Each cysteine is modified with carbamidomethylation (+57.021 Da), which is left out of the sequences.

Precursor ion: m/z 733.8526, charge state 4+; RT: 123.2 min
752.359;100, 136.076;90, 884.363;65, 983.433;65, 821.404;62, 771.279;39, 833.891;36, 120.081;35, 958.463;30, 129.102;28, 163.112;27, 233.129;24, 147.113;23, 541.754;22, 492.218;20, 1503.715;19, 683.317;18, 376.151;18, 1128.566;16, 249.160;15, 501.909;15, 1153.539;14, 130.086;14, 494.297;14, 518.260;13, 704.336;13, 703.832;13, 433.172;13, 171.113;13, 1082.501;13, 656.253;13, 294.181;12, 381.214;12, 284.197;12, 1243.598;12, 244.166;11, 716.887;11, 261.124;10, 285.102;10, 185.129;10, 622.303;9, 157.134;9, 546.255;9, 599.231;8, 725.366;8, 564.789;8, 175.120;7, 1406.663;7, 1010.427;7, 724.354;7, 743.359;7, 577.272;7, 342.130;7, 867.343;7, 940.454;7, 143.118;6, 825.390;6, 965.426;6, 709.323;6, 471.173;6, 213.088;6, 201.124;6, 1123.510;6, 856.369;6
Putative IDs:
1. DPEEQGDIVVALYPYDGIHPDDLSFK - 0.60
2. PDEEQGDIVVALYPYDGIHPDDLSFK - 0.40
The order of two neighbouring residues is in doubt.
Neutral mass: 2931.381 Da
Assigned peaks for the leading candidate:
147.113	y1
294.181	y2
381.214	y3
494.297	y4
724.354	y6
821.404	y7
958.463	y8
1128.566	y10
564.789	y10++
1243.598	y11
622.303	y11++
1406.663	y12
703.832	y12++
1503.715	y13
752.359	y13++
501.909	y13+++
833.891	y14++
213.088	b2
342.130	b3
471.173	b4
599.231	b5
656.253	b6
771.279	b7
884.363	b8
983.433	b9
1082.501	b10
1153.539	b11
129.102	y1-H2O
130.086	y1-NH3
940.454	y8-H2O
743.359	y13-H2O++
867.343	b8-NH3
965.426	b9-H2O
856.369	a8
143.118	int. VA-CO
157.134	int. AL-CO
171.113	int. VA
185.129	int. AL
201.124	int. LS
233.129	int. YP-CO
261.124	int. YP
284.197	int. VAL
376.151	int. PYD
433.172	int. PYDG
546.255	int. PYDGI
683.317	int. PYDGIH
120.081	immonium F
136.076	immonium Y
704.336	y12++ 13C

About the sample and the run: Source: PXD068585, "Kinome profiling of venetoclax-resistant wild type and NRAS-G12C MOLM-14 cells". Derived from Homo sapiens. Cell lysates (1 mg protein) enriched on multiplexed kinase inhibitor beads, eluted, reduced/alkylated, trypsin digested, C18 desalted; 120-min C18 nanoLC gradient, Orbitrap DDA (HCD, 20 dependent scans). Experimental condition: strain: MOLM-14; material: cells; genotype: NRAS G12C; extract: multiplexed kinase inhibitor bead enrichment. The peptides come from proteins digested with trypsin. Which instrument and fragmentation? Q Exactive HF and HCD.